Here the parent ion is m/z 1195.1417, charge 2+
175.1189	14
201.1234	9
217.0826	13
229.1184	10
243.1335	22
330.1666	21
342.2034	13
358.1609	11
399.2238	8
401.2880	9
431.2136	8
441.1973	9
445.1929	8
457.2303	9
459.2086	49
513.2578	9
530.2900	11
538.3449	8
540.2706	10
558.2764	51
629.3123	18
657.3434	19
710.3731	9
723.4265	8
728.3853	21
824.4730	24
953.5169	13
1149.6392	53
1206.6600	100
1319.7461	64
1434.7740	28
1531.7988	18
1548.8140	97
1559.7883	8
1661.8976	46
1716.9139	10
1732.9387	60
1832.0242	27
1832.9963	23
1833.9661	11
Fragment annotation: y1+ 175.1189 | y3+ 401.2880 | y4+ 538.3449 | y6+ 723.4265 | y7+ 824.4730 | y8+ 953.5169 | y10+ 1149.6392 | y11+ 1206.6600 | y12+ 1319.7461 | y13+ 1434.7740 | y14+ 1548.8140 | y15+ 1661.8976 | y16+ 1732.9387 | b2+ 217.0826 | b3+ 330.1666 | b4+ 459.2086 | b5+ 558.2764 | b6+ 657.3434 | b7+ 728.3853 | y14-NH3+ 1531.7988 | b4-H2O+ 441.1973 | b5-H2O+ 540.2706 | b7-H2O+ 710.3731 | a4+ 431.2136 | internal DI-CO 201.1234 | internal DI 229.1184 | internal IE 243.1335 | internal IEV 342.2034 | internal DIE 358.1609 | internal EVVA 399.2238 | internal DIEV 457.2303
Candidate sequences:
1. TDIEVVAINDLGPVETNAHLLR, 0.99
PTMs: none
Calculated monoisotopic mass: 2388.2649 Da
Matched intensity: 87%
Backbone bonds with an ion: 17 of 21
Order not shown by the fragments: T1-D2, P13-V14, N17-A18

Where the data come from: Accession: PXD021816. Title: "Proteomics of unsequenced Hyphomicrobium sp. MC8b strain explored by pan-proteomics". Source organism: Hyphomicrobium sp. MC8b. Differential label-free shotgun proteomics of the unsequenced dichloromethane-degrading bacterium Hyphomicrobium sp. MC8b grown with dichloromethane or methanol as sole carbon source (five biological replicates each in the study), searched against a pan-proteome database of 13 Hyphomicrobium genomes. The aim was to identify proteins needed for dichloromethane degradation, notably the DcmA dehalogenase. Sample details: strain: MC8b; material: cells; medium: mineral minimal medium; time: exponential phase; genome: PRJEB40967. Protease: trypsin. Note that the instrument was Q Exactive HF.